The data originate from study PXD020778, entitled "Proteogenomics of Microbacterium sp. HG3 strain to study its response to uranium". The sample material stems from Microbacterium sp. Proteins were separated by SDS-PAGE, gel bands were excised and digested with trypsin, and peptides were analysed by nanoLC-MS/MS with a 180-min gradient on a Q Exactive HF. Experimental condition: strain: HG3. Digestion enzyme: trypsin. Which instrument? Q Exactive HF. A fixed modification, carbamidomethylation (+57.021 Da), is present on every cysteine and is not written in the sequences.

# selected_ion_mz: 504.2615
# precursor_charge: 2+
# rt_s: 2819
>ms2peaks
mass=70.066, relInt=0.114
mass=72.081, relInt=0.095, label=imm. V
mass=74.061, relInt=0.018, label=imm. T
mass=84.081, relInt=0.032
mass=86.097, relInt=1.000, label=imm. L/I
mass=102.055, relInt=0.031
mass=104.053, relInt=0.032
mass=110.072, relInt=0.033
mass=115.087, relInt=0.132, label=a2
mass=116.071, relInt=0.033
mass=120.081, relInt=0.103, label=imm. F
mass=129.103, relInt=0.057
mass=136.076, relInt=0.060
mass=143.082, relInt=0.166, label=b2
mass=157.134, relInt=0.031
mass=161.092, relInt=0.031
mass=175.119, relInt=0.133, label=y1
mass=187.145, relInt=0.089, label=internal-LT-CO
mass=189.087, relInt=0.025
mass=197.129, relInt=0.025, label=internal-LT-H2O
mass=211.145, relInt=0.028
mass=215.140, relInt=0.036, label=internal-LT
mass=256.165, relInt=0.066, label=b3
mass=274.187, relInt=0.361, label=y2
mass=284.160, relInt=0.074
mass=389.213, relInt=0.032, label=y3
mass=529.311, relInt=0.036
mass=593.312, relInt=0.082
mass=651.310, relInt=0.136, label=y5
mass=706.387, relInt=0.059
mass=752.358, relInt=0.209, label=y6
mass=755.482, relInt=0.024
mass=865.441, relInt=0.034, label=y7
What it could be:
* AALTFDDVR (prob. 0.99)
PTMs: none
Formula: C44H70N12O15
Theoretical neutral mass: 1006.5084 Da
Mass error: +0.1 ppm
Explained intensity: 77%
Bond coverage: 6 of 8
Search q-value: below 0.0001
Measured neutral mass: 1006.508 Da